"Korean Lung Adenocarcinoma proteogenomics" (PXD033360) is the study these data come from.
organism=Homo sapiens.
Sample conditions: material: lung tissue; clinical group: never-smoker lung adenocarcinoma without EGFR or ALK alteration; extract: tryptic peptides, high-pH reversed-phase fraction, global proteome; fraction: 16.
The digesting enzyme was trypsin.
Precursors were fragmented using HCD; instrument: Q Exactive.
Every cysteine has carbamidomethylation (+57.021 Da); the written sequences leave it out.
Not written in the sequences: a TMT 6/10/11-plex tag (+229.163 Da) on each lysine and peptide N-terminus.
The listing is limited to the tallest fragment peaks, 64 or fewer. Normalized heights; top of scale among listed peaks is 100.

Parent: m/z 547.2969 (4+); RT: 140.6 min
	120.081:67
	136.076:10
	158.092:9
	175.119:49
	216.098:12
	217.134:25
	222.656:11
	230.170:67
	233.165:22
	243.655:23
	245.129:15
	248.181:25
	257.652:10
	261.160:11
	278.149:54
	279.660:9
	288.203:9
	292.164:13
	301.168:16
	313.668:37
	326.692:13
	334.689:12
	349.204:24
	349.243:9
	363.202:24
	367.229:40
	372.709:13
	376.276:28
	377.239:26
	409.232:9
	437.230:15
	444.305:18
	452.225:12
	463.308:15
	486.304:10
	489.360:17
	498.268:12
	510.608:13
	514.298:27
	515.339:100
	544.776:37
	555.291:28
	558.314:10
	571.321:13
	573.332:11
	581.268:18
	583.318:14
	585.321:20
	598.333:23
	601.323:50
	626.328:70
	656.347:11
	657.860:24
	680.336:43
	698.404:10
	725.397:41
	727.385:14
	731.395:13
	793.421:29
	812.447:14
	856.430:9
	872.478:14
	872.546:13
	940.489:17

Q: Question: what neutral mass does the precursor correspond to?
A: 2185.158 Da [(m/z − 1.00728) × 4].

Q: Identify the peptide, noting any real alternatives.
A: HMGAVFLLSQEAGGDLRR, very strong, 99%

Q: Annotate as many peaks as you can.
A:
Imm-F: 120.081
y1-NH3: 158.092
y1: 175.119
internal SQ: 216.098
y3(2+): 222.656
whole tag: 230.170
internal FL-CO: 233.165
internal FL: 261.160
b3(2+): 278.149
b4(2+): 313.668
b5(2+): 363.202
b1: 367.229
y7(2+): 372.709
y8(2+): 437.230
y3: 444.305
b2: 498.268
y10(2+): 544.776
b3: 555.291
a4: 598.333
y11(2+): 601.323
b4: 626.328
y6-NH3: 656.347
y12(2+): 657.860
b5: 725.397
y7-NH3: 727.385
y13(2+): 731.395
y8-NH3: 856.430

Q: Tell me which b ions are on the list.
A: b1, b2, b3, b4 and b5.

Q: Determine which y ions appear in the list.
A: y1, y3, y7, y8, y10, y11, y12 and y13.

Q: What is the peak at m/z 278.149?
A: m/z 278.149, ion b3(2+), the first 3 residues (HMG), charge 2+.